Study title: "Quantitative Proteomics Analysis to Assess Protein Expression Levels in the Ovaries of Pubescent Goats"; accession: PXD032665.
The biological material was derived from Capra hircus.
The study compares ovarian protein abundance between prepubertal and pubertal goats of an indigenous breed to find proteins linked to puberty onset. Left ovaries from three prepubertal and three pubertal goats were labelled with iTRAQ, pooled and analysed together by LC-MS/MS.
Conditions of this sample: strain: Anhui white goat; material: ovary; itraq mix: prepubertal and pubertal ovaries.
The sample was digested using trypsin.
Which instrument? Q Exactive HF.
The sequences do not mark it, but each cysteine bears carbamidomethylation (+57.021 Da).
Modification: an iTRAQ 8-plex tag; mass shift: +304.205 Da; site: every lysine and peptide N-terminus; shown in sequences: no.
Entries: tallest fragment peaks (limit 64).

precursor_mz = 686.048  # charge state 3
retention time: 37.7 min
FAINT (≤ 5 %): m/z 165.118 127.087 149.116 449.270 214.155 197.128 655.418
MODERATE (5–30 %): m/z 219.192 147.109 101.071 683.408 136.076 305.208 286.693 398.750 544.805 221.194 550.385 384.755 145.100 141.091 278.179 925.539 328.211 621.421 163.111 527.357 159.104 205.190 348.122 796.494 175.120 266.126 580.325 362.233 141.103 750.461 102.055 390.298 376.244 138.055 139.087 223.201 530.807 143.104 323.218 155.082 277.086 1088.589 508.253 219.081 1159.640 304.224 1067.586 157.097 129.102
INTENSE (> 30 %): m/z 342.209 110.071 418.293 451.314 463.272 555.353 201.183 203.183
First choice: IHQIEYAM[Oxidation]EAVK, firm, 99%
Formula: C78[13C]14H150N22[15N]2O26S
Calculated mass: 2055.1284 Da
Share of listed intensity explained: 63%
Cleavages seen: 11 of 11
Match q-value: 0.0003
Protein: Proteasome subunit alpha type (PSMA1, A0A8C2S4C6)
Neutral mass: 2055.122 Da
Order not shown by the fragments: none
Marked peaks: 101.071 (imm. Q); 102.055 (imm. E); 110.071 (imm. H); 136.076 (imm. Y); 219.081 (int(AM[Oxidation])); 266.126 (int(HQ)); 277.086 (int(M[Oxidation]E)); 278.179 (b2^2); 305.208 (intact tag); 342.209 (b3^2); 348.122 (int(AM[Oxidation]E)); 390.298 (a1); 398.750 (b4^2); 418.293 (b1); 451.314 (y1); 463.272 (b5^2); 508.253 (int(HQIE)); 527.357 (a2); 544.805 (b6^2); 550.385 (y2); 555.353 (b2); 580.325 (b7^2); 621.421 (y3); 655.418 (a3); 683.408 (b3); 750.461 (y4); 796.494 (b4); 925.539 (b5); 1088.589 (b6); 1159.640 (b7)